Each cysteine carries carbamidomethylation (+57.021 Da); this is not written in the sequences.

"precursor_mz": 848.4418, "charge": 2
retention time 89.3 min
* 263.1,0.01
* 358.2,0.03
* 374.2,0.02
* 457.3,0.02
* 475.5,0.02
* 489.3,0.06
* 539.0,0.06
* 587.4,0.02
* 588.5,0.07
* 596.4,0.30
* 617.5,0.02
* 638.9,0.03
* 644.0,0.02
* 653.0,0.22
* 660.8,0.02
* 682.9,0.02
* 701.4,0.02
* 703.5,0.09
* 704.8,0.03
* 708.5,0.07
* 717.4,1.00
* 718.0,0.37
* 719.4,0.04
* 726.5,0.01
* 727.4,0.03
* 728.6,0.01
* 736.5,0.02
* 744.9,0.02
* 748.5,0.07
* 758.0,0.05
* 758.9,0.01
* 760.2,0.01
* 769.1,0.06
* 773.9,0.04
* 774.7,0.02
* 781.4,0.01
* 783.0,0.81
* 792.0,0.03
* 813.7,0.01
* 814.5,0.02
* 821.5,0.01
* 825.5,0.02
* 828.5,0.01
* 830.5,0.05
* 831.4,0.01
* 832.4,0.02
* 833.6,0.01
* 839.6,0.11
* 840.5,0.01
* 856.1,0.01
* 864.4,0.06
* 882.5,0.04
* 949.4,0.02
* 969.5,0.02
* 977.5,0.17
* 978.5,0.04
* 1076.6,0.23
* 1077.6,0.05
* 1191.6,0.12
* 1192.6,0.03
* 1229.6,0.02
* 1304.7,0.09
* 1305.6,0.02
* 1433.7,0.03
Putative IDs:
  SLSGPREHIVDLEML	confident, 99%
Mods: none | Elemental formula: C73H122N20O24S | Calculated mass: 1694.8662 Da | Precursor mass error: +1.7 ppm | Matched intensity: 72% | Bond coverage: 10 of 14 | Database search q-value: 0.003 | Organism: Homo sapiens | Peptide ends: one end was not made by the enzyme | Stretches of unproven order: S1-L2, G4-E7
Matched peaks:
* 263.1,0.01 = y2
* 358.2,0.03 = ?
* 374.2,0.02 = y3-H2O
* 457.3,0.02 = ?
* 475.5,0.02 = ?
* 489.3,0.06 = b9^2+
* 539.0,0.06 = ?
* 587.4,0.02 = ?
* 588.5,0.07 = ?
* 596.4,0.30 = b11^2+
* 617.5,0.02 = ?
* 638.9,0.03 = ?
* 644.0,0.02 = ?
* 653.0,0.22 = b12^2+
* 660.8,0.02 = ?
* 682.9,0.02 = ?
* 701.4,0.02 = ?
* 703.5,0.09 = ?
* 704.8,0.03 = y12^2+
* 708.5,0.07 = ?
* 717.4,1.00 = b13^2+
* 718.0,0.37 = ?
* 719.4,0.04 = y6
* 726.5,0.01 = ?
* 727.4,0.03 = b7
* 728.6,0.01 = b7 isotope
* 736.5,0.02 = ?
* 744.9,0.02 = ?
* 748.5,0.07 = y13^2+
* 758.0,0.05 = ?
* 758.9,0.01 = ?
* 760.2,0.01 = ?
* 769.1,0.06 = ?
* 773.9,0.04 = ?
* 774.7,0.02 = ?
* 781.4,0.01 = ?
* 783.0,0.81 = b14^2+
* 792.0,0.03 = ?
* 813.7,0.01 = ?
* 814.5,0.02 = y7-H2O
* 821.5,0.01 = ?
* 825.5,0.02 = ?
* 828.5,0.01 = ?
* 830.5,0.05 = ?
* 831.4,0.01 = ?
* 832.4,0.02 = ?
* 833.6,0.01 = ?
* 839.6,0.11 = parent-H2O^2+
* 840.5,0.01 = ?
* 856.1,0.01 = ?
* 864.4,0.06 = b8
* 882.5,0.04 = ?
* 949.4,0.02 = ?
* 969.5,0.02 = ?
* 977.5,0.17 = b9
* 978.5,0.04 = b9 isotope
* 1076.6,0.23 = b10
* 1077.6,0.05 = b10 isotope
* 1191.6,0.12 = b11
* 1192.6,0.03 = b11 isotope
* 1229.6,0.02 = ?
* 1304.7,0.09 = b12
* 1305.6,0.02 = b12 isotope
* 1433.7,0.03 = b13

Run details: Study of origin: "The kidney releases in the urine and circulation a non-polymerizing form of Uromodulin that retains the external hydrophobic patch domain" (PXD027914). The sample was taken from Homo sapiens. Sample details: method: Orbitrap Fusion Lumos, chymotrypsin digest, CID. Digestion was done with chymotrypsin. Ion dissociation was performed by CID. MS2 resolution: low (0.5 m/z tolerance).